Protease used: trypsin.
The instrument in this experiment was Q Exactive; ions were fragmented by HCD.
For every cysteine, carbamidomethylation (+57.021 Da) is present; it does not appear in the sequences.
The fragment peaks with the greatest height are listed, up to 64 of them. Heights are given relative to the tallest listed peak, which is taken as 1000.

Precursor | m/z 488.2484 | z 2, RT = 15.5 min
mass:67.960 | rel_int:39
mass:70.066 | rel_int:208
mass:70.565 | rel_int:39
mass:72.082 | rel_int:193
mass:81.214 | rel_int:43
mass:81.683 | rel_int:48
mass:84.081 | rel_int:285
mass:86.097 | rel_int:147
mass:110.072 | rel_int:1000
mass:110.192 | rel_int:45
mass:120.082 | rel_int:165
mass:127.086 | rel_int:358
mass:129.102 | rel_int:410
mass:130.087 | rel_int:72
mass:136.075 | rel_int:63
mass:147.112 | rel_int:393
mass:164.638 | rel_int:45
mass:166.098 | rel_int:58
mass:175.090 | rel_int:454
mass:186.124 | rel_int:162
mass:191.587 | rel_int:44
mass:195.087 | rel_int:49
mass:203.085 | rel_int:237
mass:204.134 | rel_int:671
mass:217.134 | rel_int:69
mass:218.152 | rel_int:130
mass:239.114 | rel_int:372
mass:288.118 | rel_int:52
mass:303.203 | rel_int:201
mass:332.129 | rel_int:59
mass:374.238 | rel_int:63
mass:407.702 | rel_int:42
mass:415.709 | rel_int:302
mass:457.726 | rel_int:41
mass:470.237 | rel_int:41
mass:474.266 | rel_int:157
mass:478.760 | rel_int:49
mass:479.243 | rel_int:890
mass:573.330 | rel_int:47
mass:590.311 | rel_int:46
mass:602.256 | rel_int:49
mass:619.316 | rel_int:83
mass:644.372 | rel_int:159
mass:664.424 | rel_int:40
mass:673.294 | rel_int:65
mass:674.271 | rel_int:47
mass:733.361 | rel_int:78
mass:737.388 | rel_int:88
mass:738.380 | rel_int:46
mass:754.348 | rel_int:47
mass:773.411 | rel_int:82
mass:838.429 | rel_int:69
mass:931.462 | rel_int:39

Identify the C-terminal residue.
K, that is, lysine.

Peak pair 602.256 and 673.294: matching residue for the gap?
A residue mass of 71.037, that of alanine (A), matches the observed gap of 71.038.

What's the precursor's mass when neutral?
The m/z less the proton mass (1.00728), all multiplied by 2, is 974.482 Da.

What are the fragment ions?
* 147.112 = y1+
* 204.134 = y2+
* 303.203 = y3+
* 374.238 = y4+
* 590.311 = y6+
* 737.388 = y7+
* 838.429 = y8+
* 239.114 = b2+
* 602.256 = b5+
* 673.294 = b6+
* 129.102 = y1-H2O+
* 130.087 = y1-NH3+
* 186.124 = y2-H2O+
* 754.348 = b7-H2O+
* 479.243 = precursor-H2O++
* 288.118 = int(SEA)
* 72.082 = Imm-V
* 84.081 = Imm-K-NH3
* 110.072 = Imm-H
* 120.082 = Imm-F

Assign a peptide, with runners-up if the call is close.
HTFSEAVGK
Probability: 0.99

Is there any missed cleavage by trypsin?
Zero.

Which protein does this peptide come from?
Isopropylmalate dehydrogenase-like domain-containing protein (PSYICH_LOCUS6603, A0A9P0CSI2), residues 533 to 541.